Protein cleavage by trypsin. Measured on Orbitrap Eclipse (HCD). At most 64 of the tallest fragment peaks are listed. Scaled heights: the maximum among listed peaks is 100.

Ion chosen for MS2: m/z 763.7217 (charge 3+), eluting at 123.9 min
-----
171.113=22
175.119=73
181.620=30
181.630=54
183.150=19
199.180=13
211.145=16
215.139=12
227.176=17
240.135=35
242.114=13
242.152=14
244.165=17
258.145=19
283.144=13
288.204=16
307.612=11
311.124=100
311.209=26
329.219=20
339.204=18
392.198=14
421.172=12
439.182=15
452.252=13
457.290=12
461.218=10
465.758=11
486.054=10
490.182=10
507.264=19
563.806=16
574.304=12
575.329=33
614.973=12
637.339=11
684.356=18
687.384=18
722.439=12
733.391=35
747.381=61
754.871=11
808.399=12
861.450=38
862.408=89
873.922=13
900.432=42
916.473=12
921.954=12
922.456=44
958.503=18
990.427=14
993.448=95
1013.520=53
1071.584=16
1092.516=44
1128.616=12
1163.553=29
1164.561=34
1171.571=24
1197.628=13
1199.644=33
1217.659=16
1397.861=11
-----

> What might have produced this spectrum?
IGDEVVASELLAVMDGDWTLR
ID confidence: very strong

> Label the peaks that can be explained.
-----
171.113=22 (b2)
175.119=73 (y1)
181.620=30 (unassigned)
181.630=54 (unassigned)
183.150=19 (unassigned)
199.180=13 (unassigned)
211.145=16 (unassigned)
215.139=12 (unassigned)
227.176=17 (unassigned)
240.135=35 (unassigned)
242.114=13 (unassigned)
242.152=14 (unassigned)
244.165=17 (unassigned)
258.145=19 (a3)
283.144=13 (unassigned)
288.204=16 (y2)
307.612=11 (unassigned)
311.124=100 (unassigned)
311.209=26 (unassigned)
329.219=20 (unassigned)
339.204=18 (unassigned)
392.198=14 (unassigned)
421.172=12 (unassigned)
439.182=15 (unassigned)
452.252=13 (unassigned)
457.290=12 (unassigned)
461.218=10 (unassigned)
465.758=11 (unassigned)
486.054=10 (unassigned)
490.182=10 (unassigned)
507.264=19 (unassigned)
563.806=16 (unassigned)
574.304=12 (unassigned)
575.329=33 (y4)
614.973=12 (unassigned)
637.339=11 (unassigned)
684.356=18 (b7)
687.384=18 (unassigned)
722.439=12 (unassigned)
733.391=35 (unassigned)
747.381=61 (y6)
754.871=11 (unassigned)
808.399=12 (unassigned)
861.450=38 (unassigned)
862.408=89 (y7)
873.922=13 (unassigned)
900.432=42 (b9)
916.473=12 (unassigned)
921.954=12 (unassigned)
922.456=44 (unassigned)
958.503=18 (unassigned)
990.427=14 (unassigned)
993.448=95 (y8)
1013.520=53 (b10)
1071.584=16 (unassigned)
1092.516=44 (y9)
1128.616=12 (unassigned)
1163.553=29 (y10)
1164.561=34 (y10 isotope)
1171.571=24 (unassigned)
1197.628=13 (b12)
1199.644=33 (unassigned)
1217.659=16 (unassigned)
1397.861=11 (unassigned)
-----

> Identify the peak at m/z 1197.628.
At m/z 1197.628 the ion is b12, which denotes the first 12 residues (IGDEVVASELLA), charge 1+.

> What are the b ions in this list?
b2, b7, b9, b10 and b12.